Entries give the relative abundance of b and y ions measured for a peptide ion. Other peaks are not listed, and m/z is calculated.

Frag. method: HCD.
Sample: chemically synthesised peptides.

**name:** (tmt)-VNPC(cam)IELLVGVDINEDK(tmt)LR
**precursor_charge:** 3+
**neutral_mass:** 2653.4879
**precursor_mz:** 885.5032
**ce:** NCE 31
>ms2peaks
175.119, 17.0 y1+
288.203, 3.0 y2+
323.234, 73.0 y3++
329.239, 39.0 b1+
380.748, 13.0 y4++
443.282, 54.0 b2+
445.269, 3.0 y5++
502.290, 5.0 y6++
540.334, 2.0 b3+
558.832, 100.0 y7++
616.346, 9.0 y8++
645.461, 9.0 y3+
665.880, 8.0 y9++
694.391, 27.0 y10++
700.365, 20.0 b4+
743.925, 24.0 y11++
760.488, 5.0 y4+
800.467, 12.0 y12++
813.449, 16.0 b5+
857.009, 16.0 y13++
889.530, 5.0 y5+
921.530, 12.0 y14++
942.492, 58.0 b6+
978.072, 6.0 y15++
1003.573, 16.0 y6+
1055.576, 39.0 b7+
1058.088, 4.0 y16++
1106.614, 46.0 y17++
1116.657, 16.0 y7+
1163.635, 33.0 y18++
1168.660, 25.0 b8+
1184.153, 5.0 b17++
1231.684, 27.0 y8+
1240.695, 14.0 b18++
1267.728, 15.0 b9+
1324.750, 5.0 b10+
1330.753, 10.0 y9+
1387.774, 51.0 y10+
1423.818, 2.0 b11+
1486.843, 23.0 y11+
1538.845, 16.0 b12+
1599.927, 10.0 y12+
1713.011, 3.0 y13+
1842.053, 2.0 y14+

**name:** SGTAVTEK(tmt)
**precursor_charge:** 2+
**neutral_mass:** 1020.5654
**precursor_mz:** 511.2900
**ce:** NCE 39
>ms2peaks
145.061, 2.0 b2+
246.108, 18.0 b3+
317.146, 13.0 b4+
376.276, 31.0 y1+
416.214, 2.0 b5+
505.318, 27.0 y2+
606.366, 100.0 y3+
705.434, 31.0 y4+
776.472, 9.0 y5+

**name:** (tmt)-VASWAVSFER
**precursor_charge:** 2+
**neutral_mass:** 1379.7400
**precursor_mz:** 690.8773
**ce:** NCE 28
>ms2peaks
175.119, 100.0 y1+
304.162, 2.0 y2+
329.239, 94.0 b1+
400.276, 40.0 b2+
451.230, 4.0 y3+
487.308, 24.0 b3+
538.262, 13.0 y4+
637.330, 9.0 y5+
673.387, 19.0 b4+
708.367, 18.0 y6+
744.424, 43.0 b5+
843.493, 38.0 b6+
894.447, 10.0 y7+
930.525, 17.0 b7+
981.479, 24.0 y8+
1052.516, 69.0 y9+
1206.636, 33.0 b9+

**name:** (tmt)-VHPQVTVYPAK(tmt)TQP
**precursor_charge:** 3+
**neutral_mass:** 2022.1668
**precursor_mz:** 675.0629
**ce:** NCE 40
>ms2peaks
116.071, 4.1 y1+
233.652, 2.1 b2++
282.179, 5.2 b3++
329.239, 26.8 b1+
346.208, 86.6 b4++
387.240, 2.1 y5++
395.742, 33.0 b5++
435.766, 2.1 y6++
446.266, 17.5 b6++
466.298, 100.0 b2+
495.800, 3.1 b7++
563.350, 2.1 b3+
691.409, 7.2 b4+
702.435, 5.2 y4+
773.472, 7.2 y5+
790.477, 5.2 b5+
870.525, 26.8 y6+
890.530, 2.1 b12++
891.525, 4.1 b6+
990.593, 3.1 b7+
1033.588, 7.2 y7+
1132.656, 1.0 y8+
1233.704, 1.0 y9+

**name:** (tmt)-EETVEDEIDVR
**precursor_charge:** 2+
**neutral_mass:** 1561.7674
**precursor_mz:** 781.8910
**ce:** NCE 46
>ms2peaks
175.119, 63.0 y1+
274.187, 100.0 y2+
359.213, 18.0 b1+
389.214, 2.0 y3+
488.255, 21.0 b2+
502.298, 1.0 y4+
589.303, 21.0 b3+
631.341, 4.0 y5+
688.371, 8.0 b4+
746.368, 1.0 y6+
817.414, 5.0 b5+
932.441, 12.0 b6+
1061.484, 2.0 b7+

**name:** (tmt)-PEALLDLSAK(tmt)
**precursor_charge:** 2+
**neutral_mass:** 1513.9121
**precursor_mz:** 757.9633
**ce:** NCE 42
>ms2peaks
327.223, 4.0 b1+
376.276, 65.0 y1+
447.313, 36.0 y2+
456.266, 100.0 b2+
527.303, 87.0 b3+
534.345, 38.0 y3+
640.387, 56.0 b4+
647.429, 51.0 y4+
753.471, 19.0 b5+
762.456, 21.0 y5+
868.498, 66.0 b6+
875.540, 15.0 y6+
981.582, 12.0 b7+
988.624, 8.0 y7+
1059.661, 7.0 y8+
1068.614, 7.0 b8+
1139.651, 1.0 b9+
1188.704, 2.0 y9+

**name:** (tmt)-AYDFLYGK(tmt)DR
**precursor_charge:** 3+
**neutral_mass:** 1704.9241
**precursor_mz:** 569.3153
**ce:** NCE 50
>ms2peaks
175.119, 40.0 y1+
290.146, 4.0 y2+
301.207, 27.0 b1+
464.271, 15.0 b2+
564.324, 2.0 y7++
579.298, 100.0 b3+
704.425, 3.0 y4+
726.366, 14.0 b4+
839.450, 4.0 b5+
867.489, 4.0 y5+
980.573, 2.0 y6+

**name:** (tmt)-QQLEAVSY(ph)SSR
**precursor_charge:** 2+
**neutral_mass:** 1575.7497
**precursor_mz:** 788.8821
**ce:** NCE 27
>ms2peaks
175.119, 54.0 y1+
262.151, 17.0 y2+
349.183, 12.0 y3+
358.229, 100.0 b1+
486.287, 60.0 b2+
599.371, 38.0 b3+
679.245, 43.0 y5+
728.414, 75.0 b4+
778.313, 21.0 y6+
799.451, 39.0 b5+
849.350, 47.0 y7+
898.520, 54.0 b6+
978.393, 24.0 y8+
1091.477, 23.0 y9+
1219.535, 14.0 y10+
1228.581, 10.0 b8+
1402.645, 11.0 b10+

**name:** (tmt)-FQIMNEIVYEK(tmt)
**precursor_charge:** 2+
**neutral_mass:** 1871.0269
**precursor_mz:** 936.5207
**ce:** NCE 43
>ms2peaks
376.276, 26.0 y1+
377.239, 72.0 b1+
505.297, 100.0 b2+
618.381, 33.0 b3+
668.382, 14.0 y3+
749.422, 17.0 b4+
767.450, 8.0 y4+
863.465, 21.0 b5+
880.534, 2.0 y5+
992.507, 22.0 b6+
1105.591, 4.0 b7+